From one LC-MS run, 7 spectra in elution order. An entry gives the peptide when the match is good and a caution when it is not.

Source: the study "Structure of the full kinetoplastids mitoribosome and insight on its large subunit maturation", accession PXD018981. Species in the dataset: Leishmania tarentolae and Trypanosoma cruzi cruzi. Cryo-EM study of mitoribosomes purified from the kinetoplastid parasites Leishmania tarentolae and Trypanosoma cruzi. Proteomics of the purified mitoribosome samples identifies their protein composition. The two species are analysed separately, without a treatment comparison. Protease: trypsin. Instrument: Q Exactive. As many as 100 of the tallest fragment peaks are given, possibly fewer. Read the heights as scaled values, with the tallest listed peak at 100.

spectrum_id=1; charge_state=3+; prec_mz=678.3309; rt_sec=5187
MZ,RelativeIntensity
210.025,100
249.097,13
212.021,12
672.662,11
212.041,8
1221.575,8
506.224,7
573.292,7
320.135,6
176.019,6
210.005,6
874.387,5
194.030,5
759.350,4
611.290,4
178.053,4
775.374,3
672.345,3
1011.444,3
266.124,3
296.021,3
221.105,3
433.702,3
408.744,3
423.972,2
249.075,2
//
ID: QHAFNTLPLHDAN[Deamidated]HFGGR (confidence 85%)
Calculated mass: 2031.9664 Da; Explained intensity: 32%; Residues the ladder does not order: Q1-H2, A3-F4, N5-L7, P8-L9, A12-N13, H14-R18
What each peak is:
573.29 → y_5
759.35 → y_7
874.39 → y_8
1011.44 → y_9
506.22 → y_9²⁺
1221.58 → y_11
611.29 → y_11²⁺
775.37 → y_14²⁺
266.12 → b_2
249.10 → b_2-NH3
320.14 → b_3-NH3
672.66 → precursor-NH3³⁺

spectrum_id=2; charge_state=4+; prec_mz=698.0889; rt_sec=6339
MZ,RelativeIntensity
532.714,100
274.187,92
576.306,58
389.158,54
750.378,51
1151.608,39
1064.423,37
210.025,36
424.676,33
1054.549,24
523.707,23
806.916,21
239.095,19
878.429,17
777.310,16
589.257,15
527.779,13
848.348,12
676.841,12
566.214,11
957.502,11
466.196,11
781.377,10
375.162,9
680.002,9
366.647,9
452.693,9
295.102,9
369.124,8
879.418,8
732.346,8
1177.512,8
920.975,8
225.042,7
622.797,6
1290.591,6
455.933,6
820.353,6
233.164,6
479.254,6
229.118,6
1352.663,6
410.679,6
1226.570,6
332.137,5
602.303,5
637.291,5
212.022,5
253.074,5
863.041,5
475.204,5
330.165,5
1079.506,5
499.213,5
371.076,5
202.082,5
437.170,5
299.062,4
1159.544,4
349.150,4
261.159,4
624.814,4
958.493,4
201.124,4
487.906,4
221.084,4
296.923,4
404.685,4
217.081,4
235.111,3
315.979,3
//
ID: C[Pyro-carbamidomethyl]HREPNATDLLFSNPPPKDEVDVR (confidence 70%)
What each peak is:
274.19 → y_2
732.35 → y_6
957.50 → y_8
479.25 → y_8²⁺
1054.55 → y_9
527.78 → y_9²⁺
1151.61 → y_10
576.31 → y_10²⁺
1352.66 → y_12
676.84 → y_12²⁺
750.38 → y_13²⁺
806.92 → y_14²⁺
920.98 → y_16²⁺
437.17 → b_3
566.21 → b_4
332.14 → b_5²⁺
777.31 → b_6
389.16 → b_6²⁺
848.35 → b_7
424.68 → b_7²⁺
475.20 → b_8²⁺
1064.42 → b_9
532.71 → b_9²⁺
1177.51 → b_10
589.26 → b_10²⁺
1290.59 → b_11
624.81 → y_11-NH3²⁺
466.20 → b_8-H2O²⁺
523.71 → b_9-H2O²⁺
637.29 → b_11-NH3²⁺
253.07 → a_2
820.35 → a_7
201.12 → int DL-CO
202.08 → int SN
217.08 → int TD
229.12 → int DL
233.16 → int LF-CO
261.16 → int LF
330.17 → int TDL
349.15 → int FSN
499.21 → int PNATD

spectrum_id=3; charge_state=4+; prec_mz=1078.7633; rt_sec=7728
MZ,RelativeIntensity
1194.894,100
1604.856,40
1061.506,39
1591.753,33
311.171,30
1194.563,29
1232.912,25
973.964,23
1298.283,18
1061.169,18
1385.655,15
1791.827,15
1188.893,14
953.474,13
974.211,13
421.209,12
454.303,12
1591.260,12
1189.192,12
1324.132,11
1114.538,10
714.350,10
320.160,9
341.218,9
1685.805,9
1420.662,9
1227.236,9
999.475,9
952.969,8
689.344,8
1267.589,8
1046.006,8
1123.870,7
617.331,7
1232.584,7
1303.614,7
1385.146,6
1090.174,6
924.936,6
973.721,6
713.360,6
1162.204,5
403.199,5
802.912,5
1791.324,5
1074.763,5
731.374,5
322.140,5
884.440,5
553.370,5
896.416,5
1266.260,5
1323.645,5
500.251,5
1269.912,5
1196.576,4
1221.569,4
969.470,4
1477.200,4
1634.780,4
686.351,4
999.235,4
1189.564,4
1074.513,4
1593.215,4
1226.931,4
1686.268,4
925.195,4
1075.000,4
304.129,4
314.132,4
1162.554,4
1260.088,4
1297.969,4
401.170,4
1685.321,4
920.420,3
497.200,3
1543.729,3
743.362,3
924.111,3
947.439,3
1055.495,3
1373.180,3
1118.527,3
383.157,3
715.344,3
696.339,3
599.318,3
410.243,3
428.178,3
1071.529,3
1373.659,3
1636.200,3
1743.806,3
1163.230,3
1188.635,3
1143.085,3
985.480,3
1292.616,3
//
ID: VGYTPVNPDTSPMLAYSQYHWHYNLPQGMERPHGVNR (confidence 99%)
Calculated mass: 4311.0167 Da; Explained intensity: 62%; Residues the ladder does not order: V1-Y3, P5-V6, P12-M13, Q18-Y19, N24-L25, P26-R37
What each peak is:
689.34 → y_12²⁺
802.91 → y_14²⁺
884.44 → y_15²⁺
952.97 → y_16²⁺
1046.01 → y_17²⁺
1114.54 → y_18²⁺
743.36 → y_18³⁺
1260.09 → y_20²⁺
1303.61 → y_21²⁺
1385.15 → y_22²⁺
1420.66 → y_23²⁺
947.44 → y_23³⁺
1477.20 → y_24²⁺
1591.26 → y_26²⁺
1061.17 → y_26³⁺
1634.78 → y_27²⁺
1090.17 → y_27³⁺
1685.32 → y_28²⁺
1123.87 → y_28³⁺
1162.20 → y_29³⁺
1791.32 → y_30²⁺
1194.56 → y_30³⁺
1232.58 → y_31³⁺
1297.97 → y_33³⁺
320.16 → b_3
421.21 → b_4
617.33 → b_6
731.37 → b_7
1543.73 → b_15
403.20 → b_4-H2O
500.25 → b_5-H2O
599.32 → b_6-H2O
713.36 → b_7-H2O
714.35 → b_7-NH3
1074.51 → precursor-NH3⁴⁺
304.13 → int GYT-H2O
311.17 → int PVN
314.13 → int PDT
322.14 → int GYT
401.17 → int PDTS
428.18 → int NPDT
953.47 → y_16²⁺ 13C
1061.51 → y_26³⁺ 13C
1074.76 → precursor-NH3⁴⁺ 13C
1194.89 → y_30³⁺ 13C
1232.91 → y_31³⁺ 13C
1385.66 → y_22²⁺ 13C
1591.75 → y_26²⁺ 13C
1791.83 → y_30²⁺ 13C

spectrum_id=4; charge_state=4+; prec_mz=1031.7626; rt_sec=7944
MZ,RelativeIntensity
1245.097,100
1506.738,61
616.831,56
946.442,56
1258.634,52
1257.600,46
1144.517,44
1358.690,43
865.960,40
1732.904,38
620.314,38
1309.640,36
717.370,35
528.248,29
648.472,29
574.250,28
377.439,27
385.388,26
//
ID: ARFAGVDDNPTITFKPWETSEPLMADYGWQRGQLPK via the M+2 peak (confidence 60%)
What each peak is:
616.83 → y_10²⁺
1245.10 → y_21²⁺
717.37 → b_7
946.44 → b_9
1144.52 → b_11
1257.60 → b_12
1358.69 → b_13
865.96 → b_16²⁺
620.31 → b_12-H2O²⁺
528.25 → int PLMAD

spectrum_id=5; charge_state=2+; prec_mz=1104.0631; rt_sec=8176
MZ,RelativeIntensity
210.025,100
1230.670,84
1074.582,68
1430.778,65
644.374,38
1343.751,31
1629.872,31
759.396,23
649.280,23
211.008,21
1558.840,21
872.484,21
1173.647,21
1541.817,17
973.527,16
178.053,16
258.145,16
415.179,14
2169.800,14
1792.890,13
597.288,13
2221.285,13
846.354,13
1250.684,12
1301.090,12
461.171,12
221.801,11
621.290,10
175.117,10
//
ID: N[Deamidated]GLEYAQSLGVTTIDGAEVIR (confidence 90%)
Calculated mass: 2206.1117 Da; Explained intensity: 69%; Residues the ladder does not order: N1-E4, G16-I20
What each peak is:
175.12 → y_1
644.37 → y_6
759.40 → y_7
872.48 → y_8
973.53 → y_9
1074.58 → y_10
1173.65 → y_11
1230.67 → y_12
1343.75 → y_13
1430.78 → y_14
1558.84 → y_15
1629.87 → y_16
415.18 → b_4
649.28 → b_6
1541.82 → y_15-NH3
846.35 → b_8-H2O
258.15 → a_3
621.29 → a_6

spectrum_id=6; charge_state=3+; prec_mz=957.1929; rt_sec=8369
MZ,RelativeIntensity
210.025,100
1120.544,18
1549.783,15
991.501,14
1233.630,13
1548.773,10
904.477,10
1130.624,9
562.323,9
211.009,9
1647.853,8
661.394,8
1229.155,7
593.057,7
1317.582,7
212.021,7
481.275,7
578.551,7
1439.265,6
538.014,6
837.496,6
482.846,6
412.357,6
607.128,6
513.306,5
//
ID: LATPVQGVVVSAVVSDLLESGADVSEAKK via the M+1 peak (confidence 90%)
Calculated mass: 2867.5492 Da; Explained intensity: 36%; Residues the ladder does not order: L1-V13, S15-L17, G21-D23, S25-K29
What each peak is:
562.32 → y_5
661.39 → y_6
904.48 → y_9
991.50 → y_10
1120.54 → y_11
1233.63 → y_12
1548.77 → y_15
1647.85 → y_16
481.28 → int PVQGV
1549.78 → y_15 13C

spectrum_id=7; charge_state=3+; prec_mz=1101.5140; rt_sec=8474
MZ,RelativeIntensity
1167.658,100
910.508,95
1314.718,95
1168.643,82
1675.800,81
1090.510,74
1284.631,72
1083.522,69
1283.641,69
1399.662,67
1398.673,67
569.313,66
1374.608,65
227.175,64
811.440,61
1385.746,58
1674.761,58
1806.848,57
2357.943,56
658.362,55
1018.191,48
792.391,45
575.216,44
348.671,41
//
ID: LLYENDNFLSGSAAMYLDSLYQ[Deamidated]SWKEDK via the M+1 peak (confidence 60%); LLYENDN[Deamidated]FLSGSAAMYLDSLYQSWKEDK via the M+1 peak (confidence 15%); LLYEN[Deamidated]DNFLSGSAAMYLDSLYQSWKEDK via the M+1 peak (confidence 15%)
What each peak is (top candidate):
792.39 → y_6
1284.63 → y_10
1399.66 → y_11
1675.80 → y_13
1806.85 → y_14
1090.51 → y_19²⁺
227.18 → b_2